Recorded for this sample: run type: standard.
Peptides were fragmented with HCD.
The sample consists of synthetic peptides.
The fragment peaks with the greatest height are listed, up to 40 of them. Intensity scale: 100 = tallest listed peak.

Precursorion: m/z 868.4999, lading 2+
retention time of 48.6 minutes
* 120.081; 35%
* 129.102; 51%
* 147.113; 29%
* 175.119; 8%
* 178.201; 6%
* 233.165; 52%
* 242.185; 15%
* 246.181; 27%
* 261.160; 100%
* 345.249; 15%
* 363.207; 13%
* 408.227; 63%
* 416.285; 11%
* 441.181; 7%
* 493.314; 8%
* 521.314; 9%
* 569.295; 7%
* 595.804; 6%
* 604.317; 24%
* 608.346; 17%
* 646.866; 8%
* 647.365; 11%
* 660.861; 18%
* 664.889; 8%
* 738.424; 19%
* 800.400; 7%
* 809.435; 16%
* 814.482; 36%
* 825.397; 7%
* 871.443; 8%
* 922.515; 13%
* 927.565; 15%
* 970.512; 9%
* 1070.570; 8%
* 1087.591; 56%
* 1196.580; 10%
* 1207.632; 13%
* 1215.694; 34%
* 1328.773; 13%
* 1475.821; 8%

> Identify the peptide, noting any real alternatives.
FLFLKC(cam)IGNNLAVVK, 0.99

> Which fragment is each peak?
261.160 -> b2, 408.227 -> b3, 1087.591 -> y10, 233.165 -> a2, 129.102 -> y1-H2O, 814.482 -> y8, 120.081 -> imm F, 1215.694 -> y11, 147.113 -> y1, 246.181 -> y2, 604.317 -> b10 2+, 738.424 -> y13 2+, 660.861 -> b11 2+, 608.346 -> y11 2+, 809.435 -> b6, 927.565 -> y9, 345.249 -> y3, 242.185 -> int(LK), 1207.632 -> b10, 1328.773 -> y12, 922.515 -> b7, 416.285 -> y4, 521.314 -> b4, 1070.570 -> y10-NH3, 493.314 -> a4, 664.889 -> y12 2+, 595.804 -> b10-NH3 2+

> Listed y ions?
y1, y2, y3, y4, y8, y9, y10, y11, y12 and y13.